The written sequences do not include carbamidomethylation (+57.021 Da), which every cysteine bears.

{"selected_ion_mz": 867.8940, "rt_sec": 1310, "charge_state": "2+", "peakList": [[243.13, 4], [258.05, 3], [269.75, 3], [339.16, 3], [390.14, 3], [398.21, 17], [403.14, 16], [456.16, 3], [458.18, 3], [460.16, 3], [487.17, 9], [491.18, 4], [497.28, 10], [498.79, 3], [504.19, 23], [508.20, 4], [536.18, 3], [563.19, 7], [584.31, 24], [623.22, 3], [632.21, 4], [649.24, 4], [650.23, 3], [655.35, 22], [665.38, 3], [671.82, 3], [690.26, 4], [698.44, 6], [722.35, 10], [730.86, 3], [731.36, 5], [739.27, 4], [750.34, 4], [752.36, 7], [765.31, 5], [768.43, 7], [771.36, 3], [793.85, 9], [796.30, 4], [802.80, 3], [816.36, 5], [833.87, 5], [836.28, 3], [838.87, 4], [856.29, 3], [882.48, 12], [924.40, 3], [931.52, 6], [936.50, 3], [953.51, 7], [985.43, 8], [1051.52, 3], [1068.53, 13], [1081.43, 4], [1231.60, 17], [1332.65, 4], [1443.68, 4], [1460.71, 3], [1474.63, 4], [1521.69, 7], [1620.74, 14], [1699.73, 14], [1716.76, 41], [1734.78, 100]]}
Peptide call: NCQTYDANLASVHNK
Assignment confidence: confident
Runners-up: none in contention
Elemental formula: C71H111N23O26S | Calculated mass: 1733.7791 Da | Share of listed intensity explained: 62% | Measured neutral mass: 1733.773 Da | Order taken from the database: N14-K15
Identified fragments:
1734.78 → precursor
584.31 → y5
504.19 → b4
655.35 → y6
1231.60 → y11
398.21 → y3
403.14 → b3
1620.74 → y14
1068.53 → y10
882.48 → y8
722.35 → y13-NH3++
497.28 → y4
953.51 → y9
768.43 → y7
508.20 → int QTYD
1474.63 → b13
649.24 → b5-H2O
1443.68 → y13-NH3
1332.65 → y12
390.14 → int CQT
836.28 → b7-NH3
258.05 → b2-NH3
1460.71 → y13
650.23 → b5-NH3
936.50 → y9-NH3
730.86 → y13++
1051.52 → y10-NH3

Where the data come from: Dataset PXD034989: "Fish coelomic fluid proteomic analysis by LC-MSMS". Proteins were subjected to digestion with trypsin. The measurements were made on timsTOF Pro.